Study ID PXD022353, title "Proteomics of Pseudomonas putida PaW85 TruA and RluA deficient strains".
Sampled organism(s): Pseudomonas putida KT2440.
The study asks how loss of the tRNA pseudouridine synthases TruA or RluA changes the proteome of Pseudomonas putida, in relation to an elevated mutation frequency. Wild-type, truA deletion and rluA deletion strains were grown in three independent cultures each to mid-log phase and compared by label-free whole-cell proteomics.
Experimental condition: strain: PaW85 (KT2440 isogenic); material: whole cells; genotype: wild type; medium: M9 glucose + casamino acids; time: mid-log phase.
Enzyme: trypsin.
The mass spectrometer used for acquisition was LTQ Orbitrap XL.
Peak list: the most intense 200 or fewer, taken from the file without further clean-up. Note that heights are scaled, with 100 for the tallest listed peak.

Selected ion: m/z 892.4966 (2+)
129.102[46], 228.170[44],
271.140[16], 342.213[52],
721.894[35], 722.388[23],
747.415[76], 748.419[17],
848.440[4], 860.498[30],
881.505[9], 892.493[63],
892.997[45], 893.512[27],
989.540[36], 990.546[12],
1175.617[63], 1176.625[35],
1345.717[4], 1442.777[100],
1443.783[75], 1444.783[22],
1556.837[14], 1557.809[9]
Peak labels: y7 at 747.42 | y8 at 860.50 | y9 at 989.54 | y10 at 1175.62 | y12 at 1345.72 | y13 at 1442.78 | y13 2+ at 721.89 | y14 at 1556.84 | b2 at 228.17 | b3 at 342.21 | p 2+ at 892.49 | y7 iso1 at 748.42 | p 2+ iso1 at 893.00 | y9 iso1 at 990.55 | y10 iso1 at 1176.63 | y13 iso1 at 1443.78 | y13 iso2 at 1444.78
Proposed sequence: VKNPGLWELPFGVTAR
Conf.: high, 90%
Formula: C84H130N22O21
Matched intensity: 84%
Bond coverage: 7 of 15
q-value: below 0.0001
Protein's organism: Pseudomonas putida
Neutral mass: 1782.979 Da